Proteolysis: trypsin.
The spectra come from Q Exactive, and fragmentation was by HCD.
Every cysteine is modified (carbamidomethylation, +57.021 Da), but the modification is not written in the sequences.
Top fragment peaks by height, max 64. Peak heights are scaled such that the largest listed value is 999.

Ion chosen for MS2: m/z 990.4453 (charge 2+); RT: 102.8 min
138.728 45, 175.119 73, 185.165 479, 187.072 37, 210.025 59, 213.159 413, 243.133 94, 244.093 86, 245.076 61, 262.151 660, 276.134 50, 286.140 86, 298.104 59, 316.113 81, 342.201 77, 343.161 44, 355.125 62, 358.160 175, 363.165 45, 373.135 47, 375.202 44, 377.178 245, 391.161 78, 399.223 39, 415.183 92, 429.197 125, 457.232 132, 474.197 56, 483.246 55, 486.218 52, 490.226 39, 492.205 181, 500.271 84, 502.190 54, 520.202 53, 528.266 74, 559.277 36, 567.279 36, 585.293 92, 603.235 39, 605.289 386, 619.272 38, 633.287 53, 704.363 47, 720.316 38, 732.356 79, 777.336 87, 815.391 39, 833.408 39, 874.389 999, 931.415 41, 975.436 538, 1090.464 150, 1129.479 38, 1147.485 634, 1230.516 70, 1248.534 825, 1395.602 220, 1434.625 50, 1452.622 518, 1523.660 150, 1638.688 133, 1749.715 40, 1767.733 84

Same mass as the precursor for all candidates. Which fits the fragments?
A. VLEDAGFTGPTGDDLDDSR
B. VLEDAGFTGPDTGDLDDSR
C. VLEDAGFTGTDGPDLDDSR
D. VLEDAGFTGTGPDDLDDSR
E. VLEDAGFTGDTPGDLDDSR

VLEDAGFTGDTPGDLDDSR, listed as E. Matched fragment ions of the b and y series: 21 for A, 22 for B, 22 for C, 21 for D and 24 for E.

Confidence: near certain
Fragment ions: {"175.119": "y1", "185.165": "a2", "187.072": "int(DA)", "213.159": "b2", "243.133": "int(LE)", "244.093": "int(DAG)", "245.076": "int(ED)", "262.151": "y2", "276.134": "int(AGF)", "286.140": "int(GDL)", "298.104": "int(EDA-18)", "316.113": "int(EDA)", "342.201": "b3", "358.160": "int(LED)", "363.165": "int(GFTG)", "373.135": "int(EDAG)", "377.178": "y3", "391.161": "int(DAGF)", "429.197": "int(LEDA)", "457.232": "b4", "474.197": "y4-18", "492.205": "y4", "500.271": "a5", "528.266": "b5", "567.279": "b6-18", "585.293": "b6", "605.289": "y5", "704.363": "a7", "720.316": "y6", "732.356": "b7", "777.336": "y7", "815.391": "b8-18", "833.408": "b8", "874.389": "y8", "975.436": "y9", "1090.464": "y10", "1129.479": "y11-18", "1147.485": "y11", "1230.516": "y12-18", "1248.534": "y12", "1395.602": "y13", "1434.625": "y14-18", "1452.622": "y14", "1523.660": "y15", "1638.688": "y16", "1749.715": "y17-18", "1767.733": "y17"}